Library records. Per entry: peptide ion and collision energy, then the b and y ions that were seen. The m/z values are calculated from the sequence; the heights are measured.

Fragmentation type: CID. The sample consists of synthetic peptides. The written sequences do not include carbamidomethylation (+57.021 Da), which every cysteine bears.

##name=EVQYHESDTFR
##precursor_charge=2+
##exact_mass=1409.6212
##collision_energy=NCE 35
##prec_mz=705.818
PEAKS
229.118,1 b2
322.187,3 y2
329.153,1 b5++
357.177,12 b3
423.235,52 y3
437.190,1 b7++
446.201,18 y7++
520.240,6 b4
527.733,18 y8++
538.262,9 y4
545.228,1 b9++
591.762,34 y9++
625.294,47 y5
641.297,29 y10++
657.299,18 b5
754.337,75 y6
786.342,18 b6
873.374,6 b7
891.396,100 y7
988.401,37 b8
1054.459,67 y8
1089.448,2 b9
1182.517,11 y9
1236.517,3 b10
1281.586,1 y10

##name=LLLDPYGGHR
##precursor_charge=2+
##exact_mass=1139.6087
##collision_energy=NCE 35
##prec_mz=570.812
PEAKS
175.119,2 y1
227.175,28 b2
295.146,3 y5++
312.178,1 y2
340.259,6 b3
343.672,17 y6++
369.199,2 y3
401.186,6 y7++
426.221,5 y4
455.286,40 b4
457.728,41 y8++
483.756,1 b9++
514.270,10 y9++
552.339,4 b5
589.284,3 y5
686.337,100 y6
715.403,2 b6
772.424,1 b7
801.364,39 y7
829.445,1 b8
914.448,35 y8
966.504,3 b9
1027.532,1 y9

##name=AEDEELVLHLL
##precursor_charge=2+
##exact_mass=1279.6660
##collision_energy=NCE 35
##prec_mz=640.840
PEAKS
201.087,4 b2
245.186,35 y2
316.114,7 b3
354.244,2 y6++
382.245,70 y3
445.157,17 b4
483.287,3 y8++
495.329,76 y4
518.751,64 b9++
540.800,9 y9++
575.293,66 b10++
594.397,100 y5
605.322,10 y10++
687.283,55 b6
707.481,29 y6
786.352,57 b7
836.524,21 y7
899.436,49 b8
965.567,10 y8
1036.495,100 b9
1080.594,33 y9
1149.579,18 b10

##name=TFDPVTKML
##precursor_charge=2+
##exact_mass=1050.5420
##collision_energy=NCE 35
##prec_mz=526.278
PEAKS
249.123,34 b2
263.142,10 y2
296.180,1 y5++
344.707,5 y6++
364.150,47 b3
391.237,7 y3
395.211,3 b7++
402.220,17 y7++
460.731,34 b8++
461.203,34 b4
475.754,4 y8++
492.285,10 y4
560.271,6 b5
591.353,3 y5
661.319,6 b6
688.406,82 y6
789.414,10 b7
803.433,100 y7
920.455,27 b8
950.502,1 y8

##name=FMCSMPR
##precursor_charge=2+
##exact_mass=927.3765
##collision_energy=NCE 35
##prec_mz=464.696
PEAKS
175.119,2 y1
272.172,13 y2
279.116,19 b2
325.641,14 y5++
391.161,8 y6++
403.212,5 y3
439.147,18 b3
490.244,25 y4
526.179,2 b4
650.275,100 y5
657.219,4 b5
754.272,1 b6
781.315,4 y6

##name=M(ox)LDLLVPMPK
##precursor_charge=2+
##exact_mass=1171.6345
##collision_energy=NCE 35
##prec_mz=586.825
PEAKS
244.166,14 y2
261.127,17 b2
375.206,3 y3
376.154,21 b3
399.251,1 y7++
472.259,100 y4
489.238,26 b4
513.307,1 y9++
571.327,57 y5
602.322,25 b5
684.411,40 y6
701.390,67 b6
797.495,23 y7
798.443,11 b7
912.522,44 y8
929.483,16 b8
1025.606,2 y9
1026.536,2 b9

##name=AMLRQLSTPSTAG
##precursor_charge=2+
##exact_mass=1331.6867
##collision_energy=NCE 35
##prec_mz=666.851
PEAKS
203.085,1 b2
248.124,2 y3
316.169,1 b3
335.156,1 y4
357.210,5 b6++
432.209,66 y5
451.250,1 b8++
472.270,3 b4
499.776,2 b9++
509.270,1 y10++
533.257,16 y6
543.292,1 b10++
565.812,3 y11++
600.329,3 b5
620.289,46 y7
629.335,20 b12++
631.332,3 y12++
713.413,24 b6
733.373,1 y8
800.445,17 b7
861.431,2 y9
901.492,100 b8
998.545,1 b9
1017.532,1 y10
1085.577,5 b10
1130.616,1 y11
1186.625,1 b11